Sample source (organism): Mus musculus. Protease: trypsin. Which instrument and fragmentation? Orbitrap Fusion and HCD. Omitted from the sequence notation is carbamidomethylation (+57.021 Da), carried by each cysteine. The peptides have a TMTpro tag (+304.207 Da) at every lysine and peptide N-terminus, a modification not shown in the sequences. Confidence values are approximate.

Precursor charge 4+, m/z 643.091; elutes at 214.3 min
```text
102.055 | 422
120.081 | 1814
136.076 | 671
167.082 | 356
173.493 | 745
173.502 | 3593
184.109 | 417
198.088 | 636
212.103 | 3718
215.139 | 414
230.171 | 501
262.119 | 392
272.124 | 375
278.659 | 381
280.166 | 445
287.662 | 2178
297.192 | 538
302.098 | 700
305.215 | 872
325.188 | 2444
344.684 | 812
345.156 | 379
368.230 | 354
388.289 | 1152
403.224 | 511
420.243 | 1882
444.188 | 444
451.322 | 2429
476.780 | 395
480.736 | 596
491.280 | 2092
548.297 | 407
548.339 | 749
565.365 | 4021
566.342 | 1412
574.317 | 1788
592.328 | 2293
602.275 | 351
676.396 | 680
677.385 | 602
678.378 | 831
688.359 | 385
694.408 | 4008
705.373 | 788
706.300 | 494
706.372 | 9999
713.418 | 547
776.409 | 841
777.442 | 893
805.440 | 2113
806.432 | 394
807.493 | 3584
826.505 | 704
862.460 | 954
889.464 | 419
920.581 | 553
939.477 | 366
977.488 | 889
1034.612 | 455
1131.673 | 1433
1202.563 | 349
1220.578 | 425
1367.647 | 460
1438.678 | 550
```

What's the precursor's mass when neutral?
First m/z − 1.00728, then × 4: 2568.335 Da.

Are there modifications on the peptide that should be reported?
Negative.

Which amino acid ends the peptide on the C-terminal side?
Lysine (K)

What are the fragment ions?
  451.322 y1 +K
  565.365 y2 +N
  694.408 y3 +E
  807.493 y4 +L
  920.581 y5 +I
  1034.612 y6 +N
  1131.673 y7 +P
  566.342 y7++
  420.243 b1 +D
  491.280 b2 +A
  592.328 b3 +T
  706.372 b4 +N
  805.440 b5 +V
  862.460 b6 +G
  977.488 b7 +D
  1220.578 b10 +EGG
  1367.647 b11 +F
  1438.678 b12 +A
  548.339 y2-NH3
  676.396 y3-H2O
  677.385 y3-NH3
  574.317 b3-H2O
  688.359 b4-H2O
  1202.563 b10-H2O
  678.378 a4
  777.442 a5
  184.109 internal-PN-CO
  212.103 internal-PN
  262.119 internal-GGF
  272.124 internal-VGD
  302.098 internal-GDE
  325.188 internal-PNI
  102.055 imm. E
  120.081 imm. F
  305.215 whole tag

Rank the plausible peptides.
DATNVGDEGGFAPNILENK, probability 99%

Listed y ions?
y1, y2, y3, y4, y5, y6 and y7.

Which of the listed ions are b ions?
b1, b2, b3, b4, b5, b6, b7, b10, b11 and b12.

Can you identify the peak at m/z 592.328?
At m/z 592.328: b3, corresponding to the first 3 residues (DAT), charge 1+.

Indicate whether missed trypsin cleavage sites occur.
There are none.